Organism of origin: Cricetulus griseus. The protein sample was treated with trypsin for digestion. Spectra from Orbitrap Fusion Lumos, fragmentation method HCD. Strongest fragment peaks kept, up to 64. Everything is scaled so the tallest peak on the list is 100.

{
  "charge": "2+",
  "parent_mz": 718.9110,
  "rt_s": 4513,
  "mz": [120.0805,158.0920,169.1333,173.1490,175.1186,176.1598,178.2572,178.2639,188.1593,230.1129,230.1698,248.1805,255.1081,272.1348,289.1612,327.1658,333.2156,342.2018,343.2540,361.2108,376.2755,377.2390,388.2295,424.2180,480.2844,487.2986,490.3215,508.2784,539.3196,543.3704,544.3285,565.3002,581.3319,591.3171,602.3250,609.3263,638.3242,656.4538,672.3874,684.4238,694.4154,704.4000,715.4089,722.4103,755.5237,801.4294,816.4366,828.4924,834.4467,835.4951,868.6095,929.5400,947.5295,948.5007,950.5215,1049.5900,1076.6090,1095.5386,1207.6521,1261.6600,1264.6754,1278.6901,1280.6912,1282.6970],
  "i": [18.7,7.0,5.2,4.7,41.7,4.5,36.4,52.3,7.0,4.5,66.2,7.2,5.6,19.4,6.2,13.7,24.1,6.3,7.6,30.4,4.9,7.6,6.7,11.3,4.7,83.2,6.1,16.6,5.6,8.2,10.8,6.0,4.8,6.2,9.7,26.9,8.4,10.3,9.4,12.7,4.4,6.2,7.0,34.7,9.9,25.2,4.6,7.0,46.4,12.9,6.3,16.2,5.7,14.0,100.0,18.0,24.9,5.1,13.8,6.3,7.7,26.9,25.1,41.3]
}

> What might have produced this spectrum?
[TMT6plex]-MFTLLDVVNR, probability 0.99

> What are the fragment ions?
175.1186 y1 | 289.1612 y2 | 388.2295 y3 | 487.2986 y4 | 602.3250 y5 | 715.4089 y6 | 828.4924 y7 | 929.5400 y8 | 1076.6090 y9 | 361.2108 b1 | 508.2784 b2 | 609.3263 b3 | 722.4103 b4 | 835.4951 b5 | 950.5215 b6 | 1049.5900 b7 | 158.0920 y1-NH3 | 272.1348 y2-NH3 | 591.3171 b3-H2O | 704.4000 b4-H2O | 333.2156 a1 | 480.2844 a2 | 581.3319 a3 | 694.4154 a4 | 342.2018 LLD internal | 120.0805 imm(F) | 230.1698 tag ion
Another precursor seems to contribute: [TMT6plex]-LAMQEFM[Oxidation]ILPVGASTFR, charge 3, m/z 719.39; its peaks: 638.3242 y6 | 834.4467 y8 | 947.5295 y9 | 1207.6521 y11